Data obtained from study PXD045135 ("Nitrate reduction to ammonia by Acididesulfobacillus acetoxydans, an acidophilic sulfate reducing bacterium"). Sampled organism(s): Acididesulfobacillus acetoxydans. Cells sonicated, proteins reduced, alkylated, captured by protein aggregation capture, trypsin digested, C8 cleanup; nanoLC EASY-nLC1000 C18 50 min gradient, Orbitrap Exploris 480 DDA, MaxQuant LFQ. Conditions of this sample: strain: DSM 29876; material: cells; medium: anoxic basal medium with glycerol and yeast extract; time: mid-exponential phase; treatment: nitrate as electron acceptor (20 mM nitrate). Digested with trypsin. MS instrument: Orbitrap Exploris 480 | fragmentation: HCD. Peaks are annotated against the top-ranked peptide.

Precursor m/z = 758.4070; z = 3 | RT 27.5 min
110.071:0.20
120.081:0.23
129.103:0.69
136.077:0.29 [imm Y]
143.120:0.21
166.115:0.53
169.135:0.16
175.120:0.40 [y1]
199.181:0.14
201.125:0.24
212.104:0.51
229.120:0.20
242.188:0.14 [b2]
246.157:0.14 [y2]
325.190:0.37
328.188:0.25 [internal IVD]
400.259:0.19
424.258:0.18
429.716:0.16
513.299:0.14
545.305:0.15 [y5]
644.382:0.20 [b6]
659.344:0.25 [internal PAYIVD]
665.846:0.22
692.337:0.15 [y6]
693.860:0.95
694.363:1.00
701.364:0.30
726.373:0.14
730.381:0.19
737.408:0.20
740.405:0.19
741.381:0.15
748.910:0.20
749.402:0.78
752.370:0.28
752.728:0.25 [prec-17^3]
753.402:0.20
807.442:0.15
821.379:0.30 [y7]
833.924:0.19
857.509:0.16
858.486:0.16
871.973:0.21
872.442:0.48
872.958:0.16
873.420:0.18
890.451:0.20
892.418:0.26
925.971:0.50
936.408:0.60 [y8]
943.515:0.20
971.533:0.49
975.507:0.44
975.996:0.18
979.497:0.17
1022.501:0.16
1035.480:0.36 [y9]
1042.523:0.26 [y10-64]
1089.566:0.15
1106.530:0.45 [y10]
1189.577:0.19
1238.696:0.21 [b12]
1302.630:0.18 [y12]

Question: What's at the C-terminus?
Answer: The residue is arginine (R).

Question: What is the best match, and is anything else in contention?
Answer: IKAPAYIVDPVAVDEM[Oxidation]EAVAR
Match probability: 99%

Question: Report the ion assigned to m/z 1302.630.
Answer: m/z 1302.630 is labelled y12, which refers to the last 12 residues (PVAVDEMEAVAR), charge 1+.